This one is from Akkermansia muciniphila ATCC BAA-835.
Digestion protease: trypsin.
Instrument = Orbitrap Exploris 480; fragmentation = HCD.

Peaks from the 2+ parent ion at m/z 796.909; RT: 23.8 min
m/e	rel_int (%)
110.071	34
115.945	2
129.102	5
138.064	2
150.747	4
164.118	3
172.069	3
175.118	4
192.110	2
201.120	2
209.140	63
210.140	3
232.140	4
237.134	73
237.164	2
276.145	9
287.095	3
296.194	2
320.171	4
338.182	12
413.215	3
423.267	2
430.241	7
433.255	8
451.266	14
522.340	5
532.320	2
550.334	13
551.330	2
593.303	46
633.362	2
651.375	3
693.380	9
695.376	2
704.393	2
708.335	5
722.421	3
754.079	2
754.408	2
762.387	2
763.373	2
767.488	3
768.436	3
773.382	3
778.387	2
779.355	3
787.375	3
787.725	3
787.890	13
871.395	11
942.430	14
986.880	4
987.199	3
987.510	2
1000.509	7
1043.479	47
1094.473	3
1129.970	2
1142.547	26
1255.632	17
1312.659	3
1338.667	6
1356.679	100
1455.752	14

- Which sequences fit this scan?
  HVTLVTAYDYPTGR
Confidence in the match: 99%

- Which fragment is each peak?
  * 110.071 = immonium H
* 175.118 = y1
* 209.140 = a2
* 232.140 = y2
* 237.134 = b2
* 320.171 = b3-H2O
* 338.182 = b3
* 413.215 = y4-NH3
* 430.241 = y4
* 433.255 = b4-H2O
* 451.266 = b4
* 522.340 = a5
* 532.320 = b5-H2O
* 550.334 = b5
* 593.303 = y5
* 708.335 = y6
* 722.421 = b7
* 871.395 = y7
* 942.430 = y8
* 1000.509 = b9
* 1043.479 = y9
* 1142.547 = y10
* 1255.632 = y11
* 1338.667 = y12-H2O
* 1356.679 = y12
* 1455.752 = y13

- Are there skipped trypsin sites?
  No.

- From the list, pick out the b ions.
  b2, b3, b4, b5, b7 and b9.